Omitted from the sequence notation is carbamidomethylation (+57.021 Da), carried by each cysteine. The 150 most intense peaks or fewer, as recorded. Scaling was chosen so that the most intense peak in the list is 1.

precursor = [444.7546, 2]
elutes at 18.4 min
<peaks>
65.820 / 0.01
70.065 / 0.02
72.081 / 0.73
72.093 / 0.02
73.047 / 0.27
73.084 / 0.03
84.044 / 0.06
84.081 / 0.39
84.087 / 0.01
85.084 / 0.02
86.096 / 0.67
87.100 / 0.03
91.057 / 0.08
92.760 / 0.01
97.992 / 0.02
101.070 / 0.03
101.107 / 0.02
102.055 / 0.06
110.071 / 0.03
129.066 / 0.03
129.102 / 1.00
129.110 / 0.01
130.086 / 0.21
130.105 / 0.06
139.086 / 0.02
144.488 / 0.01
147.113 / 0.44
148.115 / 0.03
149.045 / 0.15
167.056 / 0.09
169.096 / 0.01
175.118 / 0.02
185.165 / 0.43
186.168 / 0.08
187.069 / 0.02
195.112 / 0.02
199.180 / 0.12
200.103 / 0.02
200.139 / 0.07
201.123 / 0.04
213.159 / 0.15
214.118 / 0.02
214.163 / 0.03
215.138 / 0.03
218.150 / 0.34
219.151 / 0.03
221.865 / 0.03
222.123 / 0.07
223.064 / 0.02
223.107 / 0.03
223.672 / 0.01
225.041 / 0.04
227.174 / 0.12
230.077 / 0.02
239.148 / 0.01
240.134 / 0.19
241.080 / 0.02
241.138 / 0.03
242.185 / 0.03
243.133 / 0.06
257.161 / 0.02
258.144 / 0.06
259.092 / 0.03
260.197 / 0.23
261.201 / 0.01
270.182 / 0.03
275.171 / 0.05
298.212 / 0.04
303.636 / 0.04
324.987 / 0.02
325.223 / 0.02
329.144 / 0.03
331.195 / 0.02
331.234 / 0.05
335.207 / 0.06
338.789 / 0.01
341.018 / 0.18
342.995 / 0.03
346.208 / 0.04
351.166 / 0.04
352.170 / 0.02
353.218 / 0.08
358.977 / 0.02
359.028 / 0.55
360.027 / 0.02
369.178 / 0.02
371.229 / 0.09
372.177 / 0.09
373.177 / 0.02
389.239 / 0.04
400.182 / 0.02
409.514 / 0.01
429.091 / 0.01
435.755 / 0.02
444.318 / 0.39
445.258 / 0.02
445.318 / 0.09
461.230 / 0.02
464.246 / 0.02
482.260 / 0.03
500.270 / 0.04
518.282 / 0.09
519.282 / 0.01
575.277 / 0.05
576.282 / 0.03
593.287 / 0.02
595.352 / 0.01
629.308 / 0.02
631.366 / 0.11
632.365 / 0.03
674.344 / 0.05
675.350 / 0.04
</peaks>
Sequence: EKLEELK
Conf.: 60%
Precursor neutral mass: 887.495 Da
Annotated peaks: imm E-H2O = 84.044, imm K-NH3 = 84.081, imm K-NH3 M+1 = 85.084, imm L/I = 86.096, imm L/I M+1 = 87.100, imm K = 101.107, a1 = 102.055, y1-H2O = 129.102, y1-NH3 = 130.086, y1-H2O M+1 = 130.105, y1 = 147.113, y1 M+1 = 148.115, b2-H2O = 240.134, b2-H2O M+1 = 241.138, y2-H2O = 242.185, b2 = 258.144, y2 = 260.197, y2 M+1 = 261.201, b3-H2O = 353.218, b3 = 371.229, internal LEE = 372.177, y3 = 389.239, prec-H2O++ = 435.755, b4-H2O = 482.260, b4 = 500.270, y4 = 518.282, y4 M+1 = 519.282, b5 = 629.308, y5 = 631.366, y5 M+1 = 632.365

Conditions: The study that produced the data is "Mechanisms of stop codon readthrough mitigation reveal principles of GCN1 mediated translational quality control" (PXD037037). Species listed for the study: Caenorhabditis elegans and Homo sapiens. The proteins were cleaved with trypsin. Instrument: Q Exactive HF (fragmentation by HCD).